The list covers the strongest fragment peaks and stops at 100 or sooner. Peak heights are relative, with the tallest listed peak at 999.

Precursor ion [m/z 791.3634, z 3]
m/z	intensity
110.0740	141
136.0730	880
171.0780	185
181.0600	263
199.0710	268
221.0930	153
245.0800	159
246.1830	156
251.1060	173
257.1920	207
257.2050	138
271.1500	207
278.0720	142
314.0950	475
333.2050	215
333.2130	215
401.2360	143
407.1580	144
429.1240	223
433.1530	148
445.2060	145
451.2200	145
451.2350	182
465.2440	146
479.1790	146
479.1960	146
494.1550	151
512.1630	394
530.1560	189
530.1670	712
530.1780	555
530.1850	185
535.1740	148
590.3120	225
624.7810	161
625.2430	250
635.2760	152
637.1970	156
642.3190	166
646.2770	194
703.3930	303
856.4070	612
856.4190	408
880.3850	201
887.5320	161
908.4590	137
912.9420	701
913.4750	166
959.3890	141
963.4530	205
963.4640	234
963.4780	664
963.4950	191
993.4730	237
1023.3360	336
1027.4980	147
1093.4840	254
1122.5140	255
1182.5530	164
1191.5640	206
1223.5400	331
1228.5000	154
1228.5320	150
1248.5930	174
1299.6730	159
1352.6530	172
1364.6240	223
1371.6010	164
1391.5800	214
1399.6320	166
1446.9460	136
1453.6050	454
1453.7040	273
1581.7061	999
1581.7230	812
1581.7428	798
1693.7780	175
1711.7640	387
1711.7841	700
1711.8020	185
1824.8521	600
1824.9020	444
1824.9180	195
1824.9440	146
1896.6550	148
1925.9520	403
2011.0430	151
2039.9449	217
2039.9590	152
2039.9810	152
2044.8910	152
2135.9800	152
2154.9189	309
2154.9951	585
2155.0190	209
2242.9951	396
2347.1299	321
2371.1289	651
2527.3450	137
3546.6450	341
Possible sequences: {"ESDDTLEENRGYMEIEQSVK": "high"}
Modifications: none
Precursor mass error: +8.3 ppm
Explained intensity: 28%
Source protein: Keratinocyte-associated transmembrane protein 2 (KCT2, Q8NC54)
Position in protein: 164-183
Organism: Homo sapiens
Measured neutral mass: 2371.068 Da
Order not shown by the fragments: S2-D4, N9-Y12, M13-E14, E16-Q17, V19-K20
Fragment assignments:
136.0730 imm. Y
912.9420 y15²⁺
963.4780 y8
856.4070 y14²⁺
530.1780 b5-H2O
314.0950 b3-H2O
1824.9020 y15
1925.9520 y16
2242.9951 y19
703.3930 y6
1453.7040 y12
199.0710 b2-H2O
963.4640 y16²⁺
590.3120 y5
429.1240 b4-H2O
333.2130 y3
1391.5800 b12-H2O
1711.8020 y14
1693.7780 y14-H2O
246.1830 y2
1228.5000 b11-H2O

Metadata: Organism(s): Homo sapiens. Recorded for this sample: run type: fraction series; strain: IHW09061; material: HLA-homozygous B lymphoblastoid cells; medium: RPMI with 15% fetal bovine serum and sodium pyruvate; extract: HLA-DQ-bound peptides (SPVL3 antibody affinity eluate); fraction: RP-HPLC fraction 21. The peptides were measured without protease digestion. Measurements were performed with TripleTOF 5600 as the instrument.